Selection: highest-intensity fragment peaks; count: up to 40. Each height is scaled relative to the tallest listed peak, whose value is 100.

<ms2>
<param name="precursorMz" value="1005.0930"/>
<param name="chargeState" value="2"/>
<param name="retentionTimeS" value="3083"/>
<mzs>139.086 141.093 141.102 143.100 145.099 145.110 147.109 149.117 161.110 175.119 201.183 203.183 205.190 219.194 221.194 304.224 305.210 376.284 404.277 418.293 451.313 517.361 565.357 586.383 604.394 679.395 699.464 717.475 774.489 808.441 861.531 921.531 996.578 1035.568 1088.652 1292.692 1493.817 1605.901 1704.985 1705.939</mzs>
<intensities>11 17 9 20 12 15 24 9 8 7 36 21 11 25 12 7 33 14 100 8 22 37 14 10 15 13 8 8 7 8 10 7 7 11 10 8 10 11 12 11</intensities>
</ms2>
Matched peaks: {"y1 +K[+304.2054]": 451.31, "y2 +N": 565.36, "y3 +N": 679.40, "y4 +E": 808.44, "y5 +L": 921.53, "y6 +N": 1035.57, "y9 +GSI": 1292.69, "y12 +ISL": 1605.90, "b1 +[+304.2054]-V": 404.28, "b2 +I": 517.36, "b3 +S": 604.39, "b4 +L": 717.48, "b5 +G": 774.49, "b6 +S": 861.53, "b8 +IN": 1088.65, "b3-H2O": 586.38, "b4-H2O": 699.46, "a1": 376.28, "prec-NH3++": 996.58, "whole tag": 305.21}
Rank 1: [+304.2054]-VISLGSINLENNK[+304.2054] - 99%
Chemical formula: C74[13C]14H153N23[15N]2O27
Calculated monoisotopic mass: 2008.1778 Da
Share of listed intensity explained: 55%
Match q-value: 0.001
From protein: L-dopachrome isomerase (PCOR1329_LOCUS14754, A0ABN9QTC8)
Residues: 27-39
Order taken from the database: none

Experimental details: Species sampled: Prorocentrum donghaiense. The study asks how temperature changes the proteome of the marine dinoflagellate Prorocentrum donghaiense. Cultures were acclimated semi-continuously at 19, 22, 25 and 28 °C, and two biological replicates per temperature were combined in one iTRAQ 8-plex set that was fractionated before LC-MS/MS. Sample conditions: material: cells; medium: K medium in filtered seawater (30 psu); itraq mix: 19, 22, 25 and 28 °C, two biological replicates each. The digestion used trypsin. Spectra were acquired by HCD fragmentation; the instrument was Q Exactive.